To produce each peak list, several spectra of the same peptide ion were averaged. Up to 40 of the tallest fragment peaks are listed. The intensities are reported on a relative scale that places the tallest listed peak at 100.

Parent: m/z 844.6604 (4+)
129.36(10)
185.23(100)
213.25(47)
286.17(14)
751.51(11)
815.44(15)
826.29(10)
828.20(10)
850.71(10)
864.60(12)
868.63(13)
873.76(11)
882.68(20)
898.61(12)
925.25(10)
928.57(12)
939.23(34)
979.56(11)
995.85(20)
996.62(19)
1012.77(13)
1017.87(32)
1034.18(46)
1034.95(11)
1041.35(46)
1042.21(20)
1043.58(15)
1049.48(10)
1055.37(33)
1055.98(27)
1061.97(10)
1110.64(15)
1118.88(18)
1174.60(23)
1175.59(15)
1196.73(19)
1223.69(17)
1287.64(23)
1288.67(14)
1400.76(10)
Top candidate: VIIGDIM[Oxidation]IDHSGPMLETHLLMDIGMM[Oxidation]TMTK (20%); or VIIGDIM[Oxidation]IDHSGPMLETHLLMDIGM[Oxidation]MTMTK (20%); or VIIGDIM[Oxidation]IDHSGPMLETHLLMDIGMMTM[Oxidation]TK (20%); or VIIGDIMIDHSGPM[Oxidation]LETHLLMDIGMM[Oxidation]TMTK (10%)
Positional isomers that this scan does not fully resolve.
Annotated peaks under the best match:
129.36(10) unknown
185.23(100) a2
213.25(47) b2
286.17(14) unknown
751.51(11) unknown
815.44(15) y7
826.29(10) unknown
828.20(10) unknown
850.71(10) unknown
864.60(12) unknown
868.63(13) unknown
873.76(11) y23^3 or b24^3
882.68(20) unknown
898.61(12) unknown
925.25(10) unknown
928.57(12) y8
939.23(34) unknown
979.56(11) b18-H2O^2
995.85(20) unknown
996.62(19) unknown
1012.77(13) unknown
1017.87(32) y27^3
1034.18(46) unknown
1034.95(11) unknown
1041.35(46) unknown
1042.21(20) unknown
1043.58(15) y9
1049.48(10) unknown
1055.37(33) y18^2 or y28^3
1055.98(27) unknown
1061.97(10) unknown
1110.64(15) unknown
1118.88(18) unknown
1174.60(23) y10
1175.59(15) y10 isotope
1196.73(19) unknown
1223.69(17) unknown
1287.64(23) y11
1288.67(14) y11 isotope
1400.76(10) y12

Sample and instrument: Sample: Zea mays. Precursor fragmentation: HCD. The fragment scans are low resolution (about ±0.5 m/z).